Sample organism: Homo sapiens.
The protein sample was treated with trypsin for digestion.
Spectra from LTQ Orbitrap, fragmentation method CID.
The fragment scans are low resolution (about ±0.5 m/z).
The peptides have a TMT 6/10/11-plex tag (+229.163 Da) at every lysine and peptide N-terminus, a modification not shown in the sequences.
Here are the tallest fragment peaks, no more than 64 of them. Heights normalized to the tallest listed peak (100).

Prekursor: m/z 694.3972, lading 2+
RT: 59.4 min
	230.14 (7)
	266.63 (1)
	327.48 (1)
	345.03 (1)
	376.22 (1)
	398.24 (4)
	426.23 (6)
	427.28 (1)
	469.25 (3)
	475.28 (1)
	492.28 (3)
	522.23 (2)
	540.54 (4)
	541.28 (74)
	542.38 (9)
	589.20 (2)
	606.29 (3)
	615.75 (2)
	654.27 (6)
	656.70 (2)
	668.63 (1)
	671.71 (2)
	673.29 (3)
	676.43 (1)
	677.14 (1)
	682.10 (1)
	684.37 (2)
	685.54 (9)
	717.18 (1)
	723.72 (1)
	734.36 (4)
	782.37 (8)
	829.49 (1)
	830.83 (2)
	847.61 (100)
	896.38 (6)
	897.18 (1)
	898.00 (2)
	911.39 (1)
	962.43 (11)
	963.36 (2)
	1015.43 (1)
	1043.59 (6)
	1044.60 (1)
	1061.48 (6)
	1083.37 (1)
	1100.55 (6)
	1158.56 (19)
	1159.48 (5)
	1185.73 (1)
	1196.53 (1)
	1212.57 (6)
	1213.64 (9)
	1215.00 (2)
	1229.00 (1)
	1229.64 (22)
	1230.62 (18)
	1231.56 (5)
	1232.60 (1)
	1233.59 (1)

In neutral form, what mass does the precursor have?
Mass (neutral) 1386.780 Da, computed as (m/z − 1.00728) × 2.

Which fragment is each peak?
492.28 y4 | 606.29 y5 | 734.36 y6 | 847.61 y7 | 962.43 y8 | 1061.48 y9 | 426.23 b2 | 541.28 b3 | 654.27 b4 | 782.37 b5 | 896.38 b6 | 1100.55 b8 | 1213.64 b9 | 589.20 y5-NH3 | 398.24 a2 | 685.54 precursor-H2O²⁺ | 427.28 b2 isotope | 542.38 b3 isotope | 897.18 b6 isotope | 963.36 y8 isotope

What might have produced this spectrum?
PVDLQNFGLR, very high

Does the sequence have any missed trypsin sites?
None were missed.

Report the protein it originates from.
SWI/SNF complex subunit SMARCC1 (SMARCC1, Q92922), residues 593 to 602.

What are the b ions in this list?
b2, b3, b4, b5, b6, b8 and b9.

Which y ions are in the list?
y4, y5, y6, y7, y8 and y9.